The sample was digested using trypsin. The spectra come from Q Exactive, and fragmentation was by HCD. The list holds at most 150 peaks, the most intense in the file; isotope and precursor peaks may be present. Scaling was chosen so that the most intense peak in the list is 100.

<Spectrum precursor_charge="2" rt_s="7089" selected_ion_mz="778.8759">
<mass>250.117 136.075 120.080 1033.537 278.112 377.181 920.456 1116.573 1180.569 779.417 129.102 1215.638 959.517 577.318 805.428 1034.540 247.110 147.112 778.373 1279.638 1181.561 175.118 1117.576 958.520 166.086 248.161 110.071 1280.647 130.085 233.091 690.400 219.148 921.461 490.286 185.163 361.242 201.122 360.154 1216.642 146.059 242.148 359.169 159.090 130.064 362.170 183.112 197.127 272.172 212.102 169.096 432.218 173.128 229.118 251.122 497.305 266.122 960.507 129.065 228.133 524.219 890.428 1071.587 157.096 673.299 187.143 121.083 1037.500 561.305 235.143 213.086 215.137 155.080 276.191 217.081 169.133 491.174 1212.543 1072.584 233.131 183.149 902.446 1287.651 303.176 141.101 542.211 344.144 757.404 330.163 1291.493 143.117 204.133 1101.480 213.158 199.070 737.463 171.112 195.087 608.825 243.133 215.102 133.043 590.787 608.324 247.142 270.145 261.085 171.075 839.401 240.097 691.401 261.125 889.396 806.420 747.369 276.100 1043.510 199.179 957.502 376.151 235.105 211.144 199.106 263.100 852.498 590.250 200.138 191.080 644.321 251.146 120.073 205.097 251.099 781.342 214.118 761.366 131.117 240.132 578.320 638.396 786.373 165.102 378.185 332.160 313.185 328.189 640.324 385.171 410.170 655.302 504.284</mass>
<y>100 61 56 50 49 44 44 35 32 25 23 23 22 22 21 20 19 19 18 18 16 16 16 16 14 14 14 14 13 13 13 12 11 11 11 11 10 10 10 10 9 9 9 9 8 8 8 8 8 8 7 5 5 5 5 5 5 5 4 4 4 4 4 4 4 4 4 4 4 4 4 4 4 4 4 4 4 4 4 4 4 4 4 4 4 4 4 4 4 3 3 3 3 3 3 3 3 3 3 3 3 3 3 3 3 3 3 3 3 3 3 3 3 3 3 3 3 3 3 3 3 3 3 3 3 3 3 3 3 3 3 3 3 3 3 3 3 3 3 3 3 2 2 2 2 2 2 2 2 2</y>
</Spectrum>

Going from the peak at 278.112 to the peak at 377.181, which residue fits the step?
Observed difference: 99.069. Matching residue: valine (V). Residue mass: 99.068.

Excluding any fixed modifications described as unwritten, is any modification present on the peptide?
Yes. Modification list: oxidation on M4.

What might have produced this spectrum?
NYVM[Oxidation]IDDISELTK
Assignment confidence: 99%

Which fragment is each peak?
147.11 y1+
248.16 y2+
361.24 y3+
490.29 y4+
577.32 y5+
690.40 y6+
805.43 y7+
920.46 y8+
1033.54 y9+
1180.57 y10+
590.79 y10++
1279.64 y11+
640.32 y11++
278.11 b2+
377.18 b3+
524.22 b4+
129.10 y1-H2O+
130.09 y1-NH3+
902.45 y8-H2O+
1116.57 y10-CH4SO+
1215.64 y11-CH4SO+
608.32 y11-CH4SO++
261.09 b2-NH3+
359.17 b3-H2O+
360.15 b3-NH3+
250.12 a2+
173.13 int IS-CO
183.11 int IS-H2O
187.14 int LT-CO
197.13 int LT-H2O
199.07 int SE-H2O
201.12 int IS
215.14 int LT
217.08 int SE
229.12 int ID
233.13 int M[Oxidation]I-CO
243.13 int EL
247.11 int VM[Oxidation]
261.13 int M[Oxidation]I
330.16 int ISE
344.14 int IDD
376.15 int M[Oxidation]ID
410.17 int YVM[Oxidation]
136.08 immonium Y
251.12 a2+ M+1
378.19 b3+ M+1
578.32 y5+ M+1
608.83 y11-CH4SO++ M+1
691.40 y6+ M+1
921.46 y8+ M+1
1034.54 y9+ M+1
1117.58 y10-CH4SO+ M+1
1216.64 y11-CH4SO+ M+1
1280.65 y11+ M+1

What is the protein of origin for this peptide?
Protein bassoon (Bsn, O88737), residues 3239 to 3251.

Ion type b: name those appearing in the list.
b2, b3 and b4.

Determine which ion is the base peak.
The ion a2+ gives the peak at m/z 250.117; it corresponds to the first 2 residues (NY), charge 1+, minus CO.

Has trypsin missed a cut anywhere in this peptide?
It has none.